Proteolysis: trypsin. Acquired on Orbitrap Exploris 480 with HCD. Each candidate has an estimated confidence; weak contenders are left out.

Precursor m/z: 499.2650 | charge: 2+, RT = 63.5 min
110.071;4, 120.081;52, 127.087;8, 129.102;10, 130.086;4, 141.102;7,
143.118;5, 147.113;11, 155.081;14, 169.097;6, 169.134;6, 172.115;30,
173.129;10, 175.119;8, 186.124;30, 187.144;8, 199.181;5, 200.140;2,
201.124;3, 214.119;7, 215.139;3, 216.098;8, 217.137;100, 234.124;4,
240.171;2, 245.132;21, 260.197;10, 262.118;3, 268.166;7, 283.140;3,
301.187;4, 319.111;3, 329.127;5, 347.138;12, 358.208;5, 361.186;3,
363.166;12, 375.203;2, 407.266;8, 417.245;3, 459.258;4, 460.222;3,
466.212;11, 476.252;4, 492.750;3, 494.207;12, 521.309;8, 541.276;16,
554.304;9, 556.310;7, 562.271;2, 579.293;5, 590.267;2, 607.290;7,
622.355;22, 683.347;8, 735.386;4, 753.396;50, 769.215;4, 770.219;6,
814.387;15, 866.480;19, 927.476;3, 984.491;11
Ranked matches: {"MLMTNFLK": 0.99}
Mods: none
Elemental formula: C45H76N10O11S2
Matched intensity: 56%
Bonds covered: 7 of 7
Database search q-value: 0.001
Ion assignments:
120.08	immonium F
129.10	y1-H2O
130.09	y1-NH3
147.11	y1
216.10	internal TN
217.14	a2
234.12	internal NF-CO
245.13	b2
260.20	y2
262.12	internal NF
329.13	internal MTN-H2O
347.14	internal MTN
363.17	internal TNF
375.20	internal NFL
407.27	y3
460.22	internal LMTN
476.25	internal TNFL
494.21	internal MTNF
521.31	y4
622.36	y5
735.39	y6-H2O
753.40	y6
866.48	y7
Likely interfering peptide: NVSLPGIMEHLER (3+), giving y1 175.12, b2 214.12, y3 417.25, y4 554.30, y5 683.35, y6 814.39, y7 927.48, y8 984.49